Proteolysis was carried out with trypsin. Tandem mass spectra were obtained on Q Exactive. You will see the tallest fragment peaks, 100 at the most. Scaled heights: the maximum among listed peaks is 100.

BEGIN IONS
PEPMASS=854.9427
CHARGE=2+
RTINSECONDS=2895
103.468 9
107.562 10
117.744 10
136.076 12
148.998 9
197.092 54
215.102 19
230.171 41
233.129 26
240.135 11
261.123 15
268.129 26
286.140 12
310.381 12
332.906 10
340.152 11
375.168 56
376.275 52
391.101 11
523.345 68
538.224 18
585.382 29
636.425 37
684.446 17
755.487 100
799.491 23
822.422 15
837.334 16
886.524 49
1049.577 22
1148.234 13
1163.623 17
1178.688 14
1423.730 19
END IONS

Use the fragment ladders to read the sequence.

Given a precursor m/z of 854.9427 and a charge of 2+, the neutral mass equals 1707.871 Da.

y ions: C-terminus first, starting mass water plus a proton (19.018):
y1 376.275: +357.257 = K(+229.16)
y2 523.345: +147.070 = F
y3 636.425: +113.080 = L/I
y4 799.491: +163.066 = Y
y5 886.524: +87.033 = S
y6 1049.577: +163.053 = Y
y7 1163.623: +114.046 = N
y9 1423.730: +260.107 = a mass that would fit L/I + M(+15.99), or P + Y
The last y ion falls 285.15 short of MH+, which corresponds to a mass that would fit E + R, or V + W

Here is the b series, read from the N-terminus and starting from a proton (1.007):
b2 215.102: +214.095 = a mass that would fit D + V
b3 286.140: +71.038 = A

Reading, N- to C-terminus: {214.095}A{260.107}NYSYLFK(+229.16) (unresolved stretches are given as masses). Read L as L or I.

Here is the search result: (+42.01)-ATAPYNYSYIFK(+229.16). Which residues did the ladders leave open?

Gap 214.095 -> (+42.01)-AT (214.095)
Gap 260.107 -> PY (260.116)
Calculated mass 1707.871 Da; observed 1707.871 Da.

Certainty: 99%
Peak identities: y2+ = 523.345 | int. PYN = 375.168 | b2-H2O+ = 197.092 | y1+ = 376.275 | y5+ = 886.524 | intact tag = 230.171 | y3+ = 636.425 | int. PY-CO = 233.129 | b3-H2O+ = 268.129 | y4+ = 799.491 | y6+ = 1049.577 | b2+ = 215.102 | y9+ = 1423.730 | y7+ = 1163.623 | int. PY = 261.123 | immonium Y = 136.076 | b3+ = 286.140